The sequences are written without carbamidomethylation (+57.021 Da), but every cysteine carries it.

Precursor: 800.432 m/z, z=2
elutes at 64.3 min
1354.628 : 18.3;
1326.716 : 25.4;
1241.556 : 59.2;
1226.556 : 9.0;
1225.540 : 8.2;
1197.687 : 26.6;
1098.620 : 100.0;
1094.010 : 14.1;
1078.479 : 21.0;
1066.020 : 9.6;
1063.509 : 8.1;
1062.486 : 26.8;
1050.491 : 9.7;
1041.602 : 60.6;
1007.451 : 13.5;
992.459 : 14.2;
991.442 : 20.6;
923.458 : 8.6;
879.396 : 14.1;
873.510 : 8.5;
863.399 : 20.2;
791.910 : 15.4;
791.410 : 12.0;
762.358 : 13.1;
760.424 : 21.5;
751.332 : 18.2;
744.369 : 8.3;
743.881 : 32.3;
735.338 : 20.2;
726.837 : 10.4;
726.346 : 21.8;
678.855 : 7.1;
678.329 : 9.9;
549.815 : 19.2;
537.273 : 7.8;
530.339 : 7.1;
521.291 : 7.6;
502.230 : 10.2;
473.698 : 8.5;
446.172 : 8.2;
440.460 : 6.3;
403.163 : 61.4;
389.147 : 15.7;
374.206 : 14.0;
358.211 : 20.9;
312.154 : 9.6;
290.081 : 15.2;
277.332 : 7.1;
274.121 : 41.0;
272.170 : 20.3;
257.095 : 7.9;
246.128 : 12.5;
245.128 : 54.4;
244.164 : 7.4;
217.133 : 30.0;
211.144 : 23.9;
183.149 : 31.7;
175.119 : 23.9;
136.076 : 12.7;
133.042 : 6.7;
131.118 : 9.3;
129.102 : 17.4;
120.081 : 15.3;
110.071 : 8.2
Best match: ICEVGPALTELNKR
P(correct): 0.99
Theoretical neutral mass: 1598.8450 Da; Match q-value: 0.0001
Ions assigned: 1098.620 (y(10)) | 403.163 (b(3)) | 1041.602 (y(9)) | 274.121 (b(2)) | 743.881 (y(13)++) | 1197.687 (y(11)) | 1326.716 (y(12)) | 175.119 (y(1)) | 760.424 (y(6)) | 549.815 (y(10)++) | 389.147 (internal CEV) | 791.910 (precursor-NH3++) | 246.128 (a(2)) | 791.410 (precursor-H2O++) | 502.230 (b(4)) | 923.458 (b(9)-H2O) | 873.510 (y(7)) | 530.339 (y(4)) | 133.042 (imm. C(cam))

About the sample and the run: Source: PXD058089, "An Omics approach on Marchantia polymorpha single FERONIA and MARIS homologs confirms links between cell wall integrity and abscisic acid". Sample from Marchantia polymorpha. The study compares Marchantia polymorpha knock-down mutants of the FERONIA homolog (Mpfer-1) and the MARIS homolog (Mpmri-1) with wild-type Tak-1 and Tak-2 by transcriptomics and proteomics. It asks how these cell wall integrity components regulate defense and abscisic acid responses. Recorded for this sample: run type: fraction series; material: thallus with rhizoids; pooled conditions: Tak-1, Tak-2, Mpfer-1, Mpmri-1; extract: strong cation exchange fractionation; fraction: SCX fraction 8. The protein sample was treated with trypsin for digestion. Note that the data were acquired on Q Exactive Plus with HCD fragmentation.